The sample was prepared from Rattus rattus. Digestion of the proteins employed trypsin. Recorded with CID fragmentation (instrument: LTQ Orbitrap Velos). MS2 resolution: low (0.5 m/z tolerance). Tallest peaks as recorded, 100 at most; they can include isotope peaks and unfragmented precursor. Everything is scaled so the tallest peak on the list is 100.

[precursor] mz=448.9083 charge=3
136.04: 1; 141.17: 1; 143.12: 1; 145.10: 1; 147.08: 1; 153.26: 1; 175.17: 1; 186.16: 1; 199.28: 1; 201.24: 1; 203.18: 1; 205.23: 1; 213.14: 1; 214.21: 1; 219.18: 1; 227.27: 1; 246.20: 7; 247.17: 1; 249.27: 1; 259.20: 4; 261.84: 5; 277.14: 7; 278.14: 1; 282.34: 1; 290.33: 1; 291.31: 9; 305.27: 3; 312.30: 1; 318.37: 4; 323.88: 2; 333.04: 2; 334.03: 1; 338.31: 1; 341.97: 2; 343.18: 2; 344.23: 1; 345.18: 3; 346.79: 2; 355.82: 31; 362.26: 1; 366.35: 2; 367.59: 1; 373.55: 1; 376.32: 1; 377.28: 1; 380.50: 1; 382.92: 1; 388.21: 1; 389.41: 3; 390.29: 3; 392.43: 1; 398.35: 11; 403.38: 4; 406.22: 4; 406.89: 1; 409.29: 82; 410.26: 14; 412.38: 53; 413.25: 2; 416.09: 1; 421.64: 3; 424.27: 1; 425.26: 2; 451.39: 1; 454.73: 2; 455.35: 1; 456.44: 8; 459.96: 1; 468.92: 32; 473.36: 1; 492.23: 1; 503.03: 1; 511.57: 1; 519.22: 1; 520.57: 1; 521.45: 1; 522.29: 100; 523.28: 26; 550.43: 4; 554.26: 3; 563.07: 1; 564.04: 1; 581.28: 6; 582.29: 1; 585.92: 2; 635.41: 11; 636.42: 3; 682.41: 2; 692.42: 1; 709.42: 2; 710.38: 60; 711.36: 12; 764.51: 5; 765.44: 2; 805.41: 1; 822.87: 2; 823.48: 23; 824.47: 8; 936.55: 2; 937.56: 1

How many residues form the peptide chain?
8 residues.

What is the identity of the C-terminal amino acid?
Arginine, R.

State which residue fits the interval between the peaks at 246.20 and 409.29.
A residue mass of 163.06, that of tyrosine (Y), matches the observed gap of 163.09.

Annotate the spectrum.
522.29 = y(4), 409.29 = y(3), 710.38 = b(3), 412.38 = b(4)^2+, 468.92 = b(5)^2+, 355.82 = b(3)^2+, 523.28 = y(4) isotope, 823.48 = b(4), 410.26 = y(3) isotope, 711.36 = b(3) isotope, 635.41 = y(5), 291.31 = b(2)^2+, 824.47 = b(4) isotope, 456.44 = y(7)^2+, 246.20 = y(2), 581.28 = b(2), 261.84 = y(4)^2+, 764.51 = y(6), 318.37 = y(5)^2+, 406.22 = a(1), 550.43 = b(6)^2+, 403.38 = b(4)-H2O^2+, 636.42 = y(5) isotope, 936.55 = b(5), 765.44 = y(6) isotope, 582.29 = b(2) isotope, 937.56 = b(5) isotope

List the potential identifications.
[iTRAQ8plex]-EM[Oxidation]ELIYAR
Confidence: secure

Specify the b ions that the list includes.
b2, b3, b4, b5 and b6.

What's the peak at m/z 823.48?
The peak at m/z 823.48 comes from b(4), that is, the first 4 residues (EMEL), charge 1+.

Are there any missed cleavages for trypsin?
Count: 0.